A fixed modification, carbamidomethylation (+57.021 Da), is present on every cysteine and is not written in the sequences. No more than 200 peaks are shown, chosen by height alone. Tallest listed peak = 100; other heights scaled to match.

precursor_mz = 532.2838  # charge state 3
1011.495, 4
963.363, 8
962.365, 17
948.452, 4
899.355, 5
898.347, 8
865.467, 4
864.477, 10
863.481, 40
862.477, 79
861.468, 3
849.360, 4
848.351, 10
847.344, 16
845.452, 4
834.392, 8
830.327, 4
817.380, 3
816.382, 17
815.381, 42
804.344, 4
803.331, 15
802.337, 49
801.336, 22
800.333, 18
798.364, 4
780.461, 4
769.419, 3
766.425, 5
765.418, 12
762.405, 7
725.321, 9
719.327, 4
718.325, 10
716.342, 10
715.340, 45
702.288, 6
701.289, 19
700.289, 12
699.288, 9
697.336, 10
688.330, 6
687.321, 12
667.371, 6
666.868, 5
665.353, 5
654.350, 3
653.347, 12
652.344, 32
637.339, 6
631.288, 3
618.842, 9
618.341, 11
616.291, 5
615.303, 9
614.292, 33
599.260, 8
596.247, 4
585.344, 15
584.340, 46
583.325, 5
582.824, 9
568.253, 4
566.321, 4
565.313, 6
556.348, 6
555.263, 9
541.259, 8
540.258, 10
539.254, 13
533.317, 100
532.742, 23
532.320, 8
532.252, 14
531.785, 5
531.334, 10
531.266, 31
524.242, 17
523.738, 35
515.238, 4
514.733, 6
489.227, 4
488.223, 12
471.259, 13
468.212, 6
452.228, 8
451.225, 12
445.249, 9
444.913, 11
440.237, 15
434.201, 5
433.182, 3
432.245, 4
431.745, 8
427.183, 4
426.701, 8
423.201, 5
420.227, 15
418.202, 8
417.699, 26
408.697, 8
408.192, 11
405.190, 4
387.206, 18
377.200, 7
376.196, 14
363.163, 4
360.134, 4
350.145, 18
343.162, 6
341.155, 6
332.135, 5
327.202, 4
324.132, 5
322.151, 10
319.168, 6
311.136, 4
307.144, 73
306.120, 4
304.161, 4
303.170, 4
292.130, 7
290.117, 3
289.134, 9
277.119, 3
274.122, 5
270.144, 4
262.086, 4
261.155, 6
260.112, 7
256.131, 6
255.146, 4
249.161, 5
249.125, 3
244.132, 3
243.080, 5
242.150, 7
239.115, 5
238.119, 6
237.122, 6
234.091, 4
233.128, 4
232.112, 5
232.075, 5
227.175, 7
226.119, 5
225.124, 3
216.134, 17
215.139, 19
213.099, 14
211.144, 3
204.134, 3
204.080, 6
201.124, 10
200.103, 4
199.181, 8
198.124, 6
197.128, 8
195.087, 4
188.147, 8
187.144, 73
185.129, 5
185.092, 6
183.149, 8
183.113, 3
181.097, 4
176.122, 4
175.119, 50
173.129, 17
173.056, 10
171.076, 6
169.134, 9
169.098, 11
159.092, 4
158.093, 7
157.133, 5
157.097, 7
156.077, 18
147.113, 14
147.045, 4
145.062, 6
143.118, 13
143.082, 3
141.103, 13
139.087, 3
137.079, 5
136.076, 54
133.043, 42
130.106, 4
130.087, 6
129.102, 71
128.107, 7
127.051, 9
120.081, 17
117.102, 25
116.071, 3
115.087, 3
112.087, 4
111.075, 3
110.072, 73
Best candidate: KGDVALPVPYDHQR 99%
Modified residues: none
Precursor error: +2.0 ppm
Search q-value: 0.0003
From protein: Platelet-derived growth factor receptor beta (PDGFRB, P09619)
Protein's organism: Homo sapiens
Precursor neutral mass: 1593.830 Da
Labelled peaks: H immonium (110.072) | Y immonium (136.076) | y1+ (175.119) | b6+ (584.340) | y6+ (815.381) | y6+ M+1 (816.382) | b6+ M+1 (585.344) | y3+ (440.237) | b5+ (471.259) | b2-NH3+ (169.098) | y6++ (408.192) | y5+ (718.325) | y4+ (555.263) | y6++ M+1 (408.697) | y1-NH3+ (158.093) | a6+ (556.348) | internal-GDVA (343.162) | Y immonium M+1 (137.079) | b8+ (780.461) | R-NH3 immonium (112.087) | y8+ (1011.495) | y1+ M+1 (176.122) | y5+ M+1 (719.327) | y6+ M+2 (817.380) | H immonium M+1 (111.075)
Probably mixed in: GDSPASSKPISINYR, charge 3, m/z 531.27; its peaks: b2+ (173.056) | y3+ (452.228) | y4+ (565.313) | y5+ (652.344) | y7+ (862.477)

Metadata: organism=Homo sapiens. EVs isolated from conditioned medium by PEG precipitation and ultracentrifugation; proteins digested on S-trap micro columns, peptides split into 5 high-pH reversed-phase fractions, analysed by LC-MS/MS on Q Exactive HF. Experimental condition: strain: primary bone marrow mesenchymal stem cells; material: extracellular vesicles from conditioned medium; treatment: 3D dynamic aggregate culture; medium: alpha-MEM with 10% EV-depleted fetal bovine serum; extract: PEG precipitation, S-trap digest, high pH reversed-phase fractionation. Proteins were digested with trypsin. The instrument was Q Exactive HF.